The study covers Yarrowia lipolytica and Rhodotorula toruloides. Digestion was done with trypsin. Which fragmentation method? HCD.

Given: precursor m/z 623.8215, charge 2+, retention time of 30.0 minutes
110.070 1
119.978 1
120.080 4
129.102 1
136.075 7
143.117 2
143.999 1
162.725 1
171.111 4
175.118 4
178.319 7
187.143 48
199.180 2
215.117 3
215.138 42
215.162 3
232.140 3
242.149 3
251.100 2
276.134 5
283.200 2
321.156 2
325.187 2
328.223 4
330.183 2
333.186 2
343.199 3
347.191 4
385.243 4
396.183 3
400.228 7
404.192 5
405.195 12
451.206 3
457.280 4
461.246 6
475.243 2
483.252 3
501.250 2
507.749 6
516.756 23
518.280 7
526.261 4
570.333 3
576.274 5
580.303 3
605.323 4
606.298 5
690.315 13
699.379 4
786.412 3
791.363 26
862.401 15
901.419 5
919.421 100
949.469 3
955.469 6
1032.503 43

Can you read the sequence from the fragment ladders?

The 2+ precursor ion, m/z 623.8215, has neutral mass 1245.628 Da.

y series, read from the C-terminus, beginning at water plus a proton (19.018):
y1 175.118: +156.100 = R
y2 232.140: +57.022 = G
y3 333.186: +101.046 = T
y4 461.246: +128.060 = Q
y5 576.274: +115.028 = D
y6 690.315: +114.041 = N
y7 791.363: +101.048 = T
y8 862.401: +71.038 = A
y9 919.421: +57.020 = G
y10 1032.503: +113.082 = L/I
Remainder from the last y ion to MH+: 214.13 = tentatively L/I + T, order unknown

b fragments, read from the N-terminus, starting with one proton (1.007):
b2 215.138: +214.131 = tentatively L/I + T, order unknown
b3 328.223: +113.085 = L/I
b4 385.243: +57.020 = G

These singly charged ions give only part of the sequence: [gap 214.131]LGATNDQTGR. Read L as L or I.

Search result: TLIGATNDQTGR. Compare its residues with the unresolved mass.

The gap of 214.131 is TL, calculated 214.132.
Calculated mass 1245.631 Da; observed 1245.628 Da.

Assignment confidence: 0.99
Annotated peaks:
y1 +R	175.118
y2 +G	232.140
y3 +T	333.186
y4 +Q	461.246
y5 +D	576.274
y6 +N	690.315
y7 +T	791.363
y7^2+	396.183
y8 +A	862.401
y9 +G	919.421
y10 +I	1032.503
y10^2+	516.756
b2 +TL	215.138
b3 +I	328.223
b4 +G	385.243
y2-17	215.117
y9-18	901.419
y9-18^2+	451.206
y10-18^2+	507.749
a2	187.143
int IG-28	143.117
int IG	171.111
int IGA	242.149
int IGAT	343.199